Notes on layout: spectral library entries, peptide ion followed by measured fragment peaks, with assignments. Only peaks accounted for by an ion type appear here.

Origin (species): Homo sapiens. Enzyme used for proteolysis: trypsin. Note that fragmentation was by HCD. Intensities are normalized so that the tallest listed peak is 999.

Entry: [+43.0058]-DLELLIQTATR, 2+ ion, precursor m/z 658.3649
131.045 25 a1
158.092 32 y1-17
159.040 40 b1
173.092 25 int TA
175.119 127 y1
199.181 49 int LL-28
215.139 83 int LE-28
227.175 53 int LL
242.150 28 int IQ
243.134 342 int LE
244.129 103 a2
258.156 149 y2-18
259.140 27 y2-17
272.124 625 b2
276.167 92 y2
329.193 26 y3-18
343.198 25 int IQT
347.203 81 y3
356.218 43 int LEL
373.171 44 a3
383.156 44 b3-18
401.166 999 b3
430.240 90 y4-18
448.251 231 y4
514.250 325 b4
558.298 93 y5-18
576.310 489 y5
627.335 56 b5
671.385 134 y6-18
672.368 36 y6-17
689.394 807 y6
740.419 27 b6
784.466 136 y7-18
785.455 32 y7-17
802.478 716 y7
897.551 86 y8-18
915.562 498 y8
1022.551 26 b9-18
1026.597 75 y9-18
1044.603 204 y9
Confidence: 99%